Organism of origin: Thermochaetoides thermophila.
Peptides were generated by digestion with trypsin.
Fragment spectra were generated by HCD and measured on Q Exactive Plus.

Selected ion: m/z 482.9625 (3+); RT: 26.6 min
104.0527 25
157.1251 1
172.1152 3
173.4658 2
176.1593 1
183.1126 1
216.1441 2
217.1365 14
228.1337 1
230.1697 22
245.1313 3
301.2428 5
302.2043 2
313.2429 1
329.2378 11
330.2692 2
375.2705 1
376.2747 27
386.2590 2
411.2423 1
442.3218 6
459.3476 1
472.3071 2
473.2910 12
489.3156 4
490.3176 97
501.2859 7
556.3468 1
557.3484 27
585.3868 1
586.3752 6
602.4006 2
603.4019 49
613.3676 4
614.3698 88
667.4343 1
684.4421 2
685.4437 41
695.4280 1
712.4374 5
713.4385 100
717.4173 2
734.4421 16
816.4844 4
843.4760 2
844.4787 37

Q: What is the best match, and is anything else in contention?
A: (tmt)-VLDGVMLNK(tmt)
Estimated confidence: confident
Other candidates: n/a

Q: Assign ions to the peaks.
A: immonium M at 104.05 | internal ML-CO at 217.14 | internal LN at 228.13 | whole tag at 230.17 | internal ML at 245.13 | a1 at 301.24 | y3^2+ at 302.20 | b1 at 329.24 | y1 at 376.27 | b2 at 442.32 | y2-H2O at 472.31 | y2-NH3 at 473.29 | y2 at 490.32 | b3 at 557.35 | y3-H2O at 585.39 | y3-NH3 at 586.38 | y3 at 603.40 | b4 at 614.37 | a5 at 685.44 | b5-H2O at 695.43 | b5 at 713.44 | y4-NH3 at 717.42 | y4 at 734.44 | y5-NH3 at 816.48 | b6 at 844.48

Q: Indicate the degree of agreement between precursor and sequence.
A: The computed m/z is 482.9633; the error is therefore -1.7 ppm.

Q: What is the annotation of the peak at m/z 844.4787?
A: The ion b6 accounts for m/z 844.4787: the first 6 residues (VLDGVM), charge 1+.

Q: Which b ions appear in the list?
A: b1, b2, b3, b4, b5 and b6.

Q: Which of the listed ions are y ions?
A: y1, y2, y3 and y4.